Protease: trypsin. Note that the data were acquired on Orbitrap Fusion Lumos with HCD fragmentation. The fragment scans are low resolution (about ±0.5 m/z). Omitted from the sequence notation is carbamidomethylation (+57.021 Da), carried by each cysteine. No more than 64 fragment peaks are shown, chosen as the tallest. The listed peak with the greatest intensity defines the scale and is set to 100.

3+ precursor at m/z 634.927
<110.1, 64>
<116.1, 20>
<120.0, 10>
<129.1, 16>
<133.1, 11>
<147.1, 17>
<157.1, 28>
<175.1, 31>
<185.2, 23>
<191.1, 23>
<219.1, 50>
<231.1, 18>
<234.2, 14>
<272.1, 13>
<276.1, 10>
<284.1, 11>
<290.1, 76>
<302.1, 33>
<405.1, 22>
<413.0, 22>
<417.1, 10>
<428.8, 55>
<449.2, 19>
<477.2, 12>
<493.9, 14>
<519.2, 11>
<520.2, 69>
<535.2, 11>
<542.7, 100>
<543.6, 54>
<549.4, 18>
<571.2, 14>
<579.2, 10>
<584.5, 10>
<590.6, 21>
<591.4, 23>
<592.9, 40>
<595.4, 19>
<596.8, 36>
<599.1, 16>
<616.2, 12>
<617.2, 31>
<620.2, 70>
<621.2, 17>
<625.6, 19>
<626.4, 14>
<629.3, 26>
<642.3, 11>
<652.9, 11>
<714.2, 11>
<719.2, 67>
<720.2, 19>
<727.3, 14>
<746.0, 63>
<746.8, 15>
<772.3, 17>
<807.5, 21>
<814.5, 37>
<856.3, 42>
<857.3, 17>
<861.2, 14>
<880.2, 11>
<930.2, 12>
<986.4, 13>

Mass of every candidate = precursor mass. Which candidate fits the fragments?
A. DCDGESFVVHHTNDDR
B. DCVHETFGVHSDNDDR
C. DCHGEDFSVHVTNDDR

Option C. Compare the matched b and y ions: 9 for A, 8 for B and 20 for C.

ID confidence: confident, 99%
What each peak is: 175.1 -> y1+; 290.1 -> y2+; 405.1 -> y3+; 519.2 -> y4+; 620.2 -> y5+; 719.2 -> y6+; 856.3 -> y7+; 595.4 -> y10++; 652.9 -> y11++; 746.0 -> y13++; 814.5 -> y14++; 596.8 -> y15+++; 276.1 -> b2+; 413.0 -> b3+; 599.1 -> b5+; 714.2 -> b6+; 861.2 -> b7+; 592.9 -> b10++; 642.3 -> b11++; 807.5 -> b14++; 930.2 -> b8-H2O+; 428.8 -> y7++ or b11+++; 110.1 -> Imm-H; 120.0 -> Imm-F; 621.2 -> y5+ M+1; 720.2 -> y6+ M+1; 857.3 -> y7+ M+1